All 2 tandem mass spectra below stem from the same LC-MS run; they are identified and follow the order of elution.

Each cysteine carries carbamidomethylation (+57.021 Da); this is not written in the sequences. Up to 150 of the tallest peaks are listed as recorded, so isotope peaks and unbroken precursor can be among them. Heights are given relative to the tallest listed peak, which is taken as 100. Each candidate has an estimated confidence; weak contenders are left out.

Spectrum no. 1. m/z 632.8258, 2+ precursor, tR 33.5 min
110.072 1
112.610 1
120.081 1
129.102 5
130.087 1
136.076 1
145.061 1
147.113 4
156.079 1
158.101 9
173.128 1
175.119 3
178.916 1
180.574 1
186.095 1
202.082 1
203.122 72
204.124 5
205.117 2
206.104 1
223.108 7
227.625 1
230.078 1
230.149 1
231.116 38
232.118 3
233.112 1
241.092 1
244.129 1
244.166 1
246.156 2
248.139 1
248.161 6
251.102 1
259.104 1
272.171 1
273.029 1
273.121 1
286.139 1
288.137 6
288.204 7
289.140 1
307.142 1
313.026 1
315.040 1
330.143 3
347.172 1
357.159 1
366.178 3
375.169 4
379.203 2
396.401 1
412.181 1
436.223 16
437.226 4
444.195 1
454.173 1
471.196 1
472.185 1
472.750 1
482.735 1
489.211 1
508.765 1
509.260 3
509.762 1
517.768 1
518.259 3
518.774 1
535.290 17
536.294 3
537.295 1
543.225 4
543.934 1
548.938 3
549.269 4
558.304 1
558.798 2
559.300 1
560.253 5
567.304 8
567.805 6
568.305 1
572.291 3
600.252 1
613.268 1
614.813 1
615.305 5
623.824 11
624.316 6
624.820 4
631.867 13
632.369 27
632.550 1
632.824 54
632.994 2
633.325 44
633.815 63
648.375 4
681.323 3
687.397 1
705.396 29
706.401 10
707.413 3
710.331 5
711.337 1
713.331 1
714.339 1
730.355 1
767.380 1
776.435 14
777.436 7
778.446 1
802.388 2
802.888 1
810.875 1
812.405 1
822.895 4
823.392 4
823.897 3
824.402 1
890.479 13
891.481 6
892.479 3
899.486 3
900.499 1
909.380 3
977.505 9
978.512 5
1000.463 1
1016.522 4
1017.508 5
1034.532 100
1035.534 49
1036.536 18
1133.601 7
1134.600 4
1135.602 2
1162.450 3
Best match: MVGSNAGIVGMTK
Estimated confidence: 0.99
Close rivals: none found
Modified residues: none; Cleavages seen: 12 of 12
Peak assignments: 129.102 y(1)-18; 130.087 y(1)-17; 145.061 int. GS; 147.113 y(1); 202.082 int. SN; 203.122 a(2); 204.124 a(2) M+1; 230.149 y(2)-18; 231.116 b(2); 232.118 b(2) M+1; 241.092 int. GSN-18; 244.129 int. VGS; 248.161 y(2); 259.104 int. GSN; 273.121 int. SNA; 288.137 b(3); 289.140 b(3) M+1; 330.143 int. GSNA; 347.172 a(4); 357.159 b(4)-18; 375.169 b(4); 379.203 y(3); 436.223 y(4); 437.226 y(4) M+1; 472.185 b(5)-17; 489.211 b(5); 508.765 y(11)-18^2; 509.260 y(11)-17^2; 509.762 y(11)-17^2 M+1; 517.768 y(11)^2; 518.259 y(5)-17; 535.290 y(5); 536.294 y(5) M+1; 537.295 y(5) M+2; 543.225 b(6)-17; 558.304 y(12)-18^2; 560.253 b(6); 567.304 y(12)^2; 567.805 y(12)^2 M+1; 568.305 y(12)^2 M+2; 600.252 b(7)-17; 623.824 p-18^2; 624.316 p-17^2; 624.820 p-17^2 M+1; 632.824 p^2; 633.325 p^2 M+1; 648.375 y(6); 705.396 y(7); 706.401 y(7) M+1; 713.331 b(8)-17; 714.339 b(8)-17 M+1; 730.355 b(8); 776.435 y(8); 777.436 y(8) M+1; 778.446 y(8) M+2; 812.405 b(9)-17; 890.479 y(9); 891.481 y(9) M+1; 892.479 y(9) M+2; 977.505 y(10); 978.512 y(10) M+1; 1000.463 b(11)-17; 1016.522 y(11)-18; 1017.508 y(11)-17; 1034.532 y(11); 1035.534 y(11) M+1; 1036.536 y(11) M+2; 1133.601 y(12); 1134.600 y(12) M+1; 1135.602 y(12) M+2

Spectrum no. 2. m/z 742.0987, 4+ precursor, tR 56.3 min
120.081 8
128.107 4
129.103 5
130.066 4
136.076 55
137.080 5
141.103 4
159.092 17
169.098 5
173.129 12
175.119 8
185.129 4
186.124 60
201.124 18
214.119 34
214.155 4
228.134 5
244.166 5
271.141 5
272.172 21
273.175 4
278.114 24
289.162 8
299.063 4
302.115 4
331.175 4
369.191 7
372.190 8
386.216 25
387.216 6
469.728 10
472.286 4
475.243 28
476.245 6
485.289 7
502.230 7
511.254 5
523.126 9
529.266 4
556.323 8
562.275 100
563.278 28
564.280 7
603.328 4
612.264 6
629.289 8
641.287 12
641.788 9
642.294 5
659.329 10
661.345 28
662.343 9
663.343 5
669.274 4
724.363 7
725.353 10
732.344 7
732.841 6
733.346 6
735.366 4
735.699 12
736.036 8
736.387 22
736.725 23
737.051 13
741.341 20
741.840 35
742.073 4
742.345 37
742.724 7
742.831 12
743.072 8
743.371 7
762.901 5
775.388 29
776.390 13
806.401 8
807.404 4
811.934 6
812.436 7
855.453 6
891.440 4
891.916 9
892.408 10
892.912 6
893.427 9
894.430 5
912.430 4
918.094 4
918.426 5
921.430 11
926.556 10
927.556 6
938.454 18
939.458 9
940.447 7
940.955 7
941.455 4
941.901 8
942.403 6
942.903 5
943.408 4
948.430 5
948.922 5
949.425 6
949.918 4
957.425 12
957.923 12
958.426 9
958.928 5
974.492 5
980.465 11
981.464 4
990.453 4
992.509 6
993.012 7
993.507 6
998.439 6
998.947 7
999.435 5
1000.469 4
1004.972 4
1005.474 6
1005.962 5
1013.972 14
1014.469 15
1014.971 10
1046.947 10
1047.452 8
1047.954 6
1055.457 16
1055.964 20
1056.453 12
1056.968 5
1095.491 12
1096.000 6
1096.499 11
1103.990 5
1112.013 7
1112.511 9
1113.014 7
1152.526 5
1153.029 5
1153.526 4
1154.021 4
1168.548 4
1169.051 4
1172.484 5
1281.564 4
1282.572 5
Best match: NVGTGEALINLDDMHSDMIYNVSWNR with an M+1 precursor
Estimated confidence: 0.90
Close rivals: none found
Modified residues: none; Cleavages seen: 17 of 25
Peak assignments: 136.076 immonium Y; 137.080 immonium Y M+1; 159.092 immonium W; 175.119 y(1); 185.129 int. AL; 186.124 a(2); 214.119 b(2); 228.134 int. IN; 271.141 b(3); 278.114 int. YN; 289.162 y(2); 331.175 y(5)^2; 372.190 b(4); 469.728 y(7)^2; 475.243 y(3); 476.245 y(3) M+1; 562.275 y(4); 563.278 y(4) M+1; 564.280 y(4) M+2; 612.264 b(7)-17; 629.289 b(7); 661.345 y(5); 662.343 y(5) M+1; 663.343 y(5) M+2; 724.363 b(8)-18; 725.353 b(8)-17; 775.388 y(6); 776.390 y(6) M+1; 855.453 b(9); 891.916 b(17)^2; 921.430 y(7)-17; 938.454 y(7); 939.458 y(7) M+1; 941.901 y(15)^2; 942.403 y(15)^2 M+1; 942.903 y(15)^2 M+2; 943.408 y(15)^2 M+3; 948.430 b(18)-18^2; 957.425 b(18)^2; 957.923 b(18)^2 M+1; 958.426 b(18)^2 M+2; 958.928 b(18)^2 M+3; 998.439 y(16)^2; 998.947 y(16)^2 M+1; 1004.972 b(19)-18^2; 1005.474 b(19)-18^2 M+1; 1013.972 b(19)^2; 1014.469 b(19)^2 M+1; 1014.971 b(19)^2 M+2; 1046.947 y(17)-17^2; 1047.452 y(17)-17^2 M+1; 1047.954 y(17)-17^2 M+2; 1055.457 y(17)^2; 1055.964 y(17)^2 M+1; 1095.491 b(20)^2; 1096.000 b(20)^2 M+1; 1096.499 b(20)^2 M+2; 1112.013 y(18)^2; 1112.511 y(18)^2 M+1; 1113.014 y(18)^2 M+2; 1152.526 b(21)^2; 1153.029 b(21)^2 M+1; 1153.526 b(21)^2 M+2; 1154.021 b(21)^2 M+3; 1168.548 y(19)^2; 1169.051 y(19)^2 M+1

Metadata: Sample from Homo sapiens. MS2 fragmentation method: HCD.